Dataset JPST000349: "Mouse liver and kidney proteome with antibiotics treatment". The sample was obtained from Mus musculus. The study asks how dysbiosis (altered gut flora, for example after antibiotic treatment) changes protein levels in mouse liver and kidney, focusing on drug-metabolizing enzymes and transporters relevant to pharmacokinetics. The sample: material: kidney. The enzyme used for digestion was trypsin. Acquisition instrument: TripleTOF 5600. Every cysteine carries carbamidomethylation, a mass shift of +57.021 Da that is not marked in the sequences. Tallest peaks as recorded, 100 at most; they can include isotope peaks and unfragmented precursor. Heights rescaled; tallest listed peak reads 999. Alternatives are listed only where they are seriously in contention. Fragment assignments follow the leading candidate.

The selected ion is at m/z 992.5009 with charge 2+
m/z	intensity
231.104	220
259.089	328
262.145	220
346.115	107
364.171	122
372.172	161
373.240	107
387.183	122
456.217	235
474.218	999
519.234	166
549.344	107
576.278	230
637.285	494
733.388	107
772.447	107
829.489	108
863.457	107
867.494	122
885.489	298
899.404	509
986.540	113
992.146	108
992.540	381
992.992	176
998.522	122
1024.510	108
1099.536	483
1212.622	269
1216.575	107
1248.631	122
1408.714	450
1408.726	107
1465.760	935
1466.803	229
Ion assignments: y2 +DK (262.145) | y4 +PD (474.218) | y5 +Y (637.285) | y7 +YV (899.404) | y9 +TV (1099.536) | y10 +L (1212.622) | y12 +PV (1408.726) | y13 +G (1465.760) | y13^2 (733.388) | y15^2 +IF (863.457) | b2 +EE (259.089) | b3 +I (372.172) | b8 (885.489) | b11 +TVY (1248.631) | y4-H2O (456.217)
Best hit: EEIFGPVLTVYVYPDDK - 99%
Error: -0.2 ppm
Cleavages seen: 11 of 16
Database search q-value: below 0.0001
Species: Mus musculus
Precursor neutral mass: 1982.987 Da
Residues the ladder does not order: P6-V7, T9-V10, P14-D15, D16-K17